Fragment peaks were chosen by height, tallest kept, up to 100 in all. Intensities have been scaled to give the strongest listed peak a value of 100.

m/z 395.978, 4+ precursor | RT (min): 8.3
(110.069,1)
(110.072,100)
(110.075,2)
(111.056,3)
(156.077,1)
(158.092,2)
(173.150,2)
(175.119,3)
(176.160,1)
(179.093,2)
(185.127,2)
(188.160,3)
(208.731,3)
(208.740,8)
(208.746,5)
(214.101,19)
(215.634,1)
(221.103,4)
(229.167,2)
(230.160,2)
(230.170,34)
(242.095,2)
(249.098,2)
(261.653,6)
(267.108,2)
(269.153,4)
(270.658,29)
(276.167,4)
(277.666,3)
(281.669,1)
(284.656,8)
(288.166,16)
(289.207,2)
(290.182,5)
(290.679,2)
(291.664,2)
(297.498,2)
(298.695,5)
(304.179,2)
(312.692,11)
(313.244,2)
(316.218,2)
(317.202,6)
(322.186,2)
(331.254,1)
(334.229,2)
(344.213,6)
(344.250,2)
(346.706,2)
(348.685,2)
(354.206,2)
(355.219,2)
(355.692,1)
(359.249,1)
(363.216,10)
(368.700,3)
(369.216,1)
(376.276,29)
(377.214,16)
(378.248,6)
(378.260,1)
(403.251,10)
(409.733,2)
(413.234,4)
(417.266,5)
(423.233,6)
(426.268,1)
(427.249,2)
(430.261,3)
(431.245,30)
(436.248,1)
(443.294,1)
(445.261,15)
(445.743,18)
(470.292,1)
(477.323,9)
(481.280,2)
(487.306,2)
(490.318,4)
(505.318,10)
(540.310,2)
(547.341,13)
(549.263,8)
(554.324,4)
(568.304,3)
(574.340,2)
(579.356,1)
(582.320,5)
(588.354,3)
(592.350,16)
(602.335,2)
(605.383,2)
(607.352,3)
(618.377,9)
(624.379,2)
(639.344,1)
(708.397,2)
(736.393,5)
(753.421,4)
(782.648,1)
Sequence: [+229.1629]-RTHEHVSEK[+229.1629]
Match confidence: 98%
Could also be: none close
PTMs: a TMT 6/10/11-plex tag on the N-terminus and a TMT 6/10/11-plex tag on K9
Molecular formula: C62[13C]8H115N19[15N]2O20
Calculated mass: 1579.8836 Da
Share of listed intensity explained: 45%
Bonds covered: 6 of 8
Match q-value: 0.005
Protein match: Isoform 5 of Calpastatin (CAST, P20810-5)
Position in protein: 22-30
Measured neutral mass: 1579.883 Da
Residues whose order the peaks leave open: R1-H3
Peaks accounted for: imm H 110.07, cleaved tag 230.17, y1 376.28, b5²⁺ 445.74, b4²⁺ 377.21, y3 592.35, y3-NH3²⁺ 288.17, b3²⁺ 312.69, y2 505.32, b4-NH3 736.39, b4 753.42, b3-NH3 607.35, b4-NH3²⁺ 368.70, y2-H2O 487.31, y3-H2O 574.34, b3-NH3²⁺ 304.18, b5³⁺ 297.50, b3 624.38, y1-NH3 359.25, b2-NH3 470.29

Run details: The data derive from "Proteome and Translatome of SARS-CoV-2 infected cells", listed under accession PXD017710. This sample is of Homo sapiens origin. Digestion: trypsin. These are HCD spectra acquired on Q Exactive HF.